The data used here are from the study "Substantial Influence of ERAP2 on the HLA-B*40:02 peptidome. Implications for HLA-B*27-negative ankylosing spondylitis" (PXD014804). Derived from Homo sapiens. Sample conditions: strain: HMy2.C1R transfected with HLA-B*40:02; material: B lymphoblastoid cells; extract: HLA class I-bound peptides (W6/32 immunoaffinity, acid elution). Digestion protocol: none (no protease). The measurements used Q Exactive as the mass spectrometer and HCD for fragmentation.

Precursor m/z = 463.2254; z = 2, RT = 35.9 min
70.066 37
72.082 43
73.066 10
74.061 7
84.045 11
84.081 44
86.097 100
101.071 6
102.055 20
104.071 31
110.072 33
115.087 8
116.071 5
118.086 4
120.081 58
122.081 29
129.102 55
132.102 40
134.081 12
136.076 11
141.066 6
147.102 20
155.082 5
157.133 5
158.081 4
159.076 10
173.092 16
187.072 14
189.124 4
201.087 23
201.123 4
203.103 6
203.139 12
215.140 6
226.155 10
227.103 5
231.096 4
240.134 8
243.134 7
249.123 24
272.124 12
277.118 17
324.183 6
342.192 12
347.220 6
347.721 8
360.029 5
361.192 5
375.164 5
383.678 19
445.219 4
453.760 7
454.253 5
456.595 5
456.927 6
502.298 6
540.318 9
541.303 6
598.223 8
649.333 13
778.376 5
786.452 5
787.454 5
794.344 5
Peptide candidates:
1) FEM(ox)NGKAL: fair, 70%
2) FEGKNM(ox)AL: speculative, 25%
More than one sequence is compatible with the scan.
Observed mass: 924.436 Da
Marked peaks for the first candidate:
132.102 y1
203.139 y2
502.298 y5
649.333 y6
778.376 y7
277.118 b2
794.344 b7
249.123 a2
84.045 Imm-E-H2O
84.081 Imm-K-NH3
86.097 Imm-L/I
102.055 Imm-E
120.081 Imm-F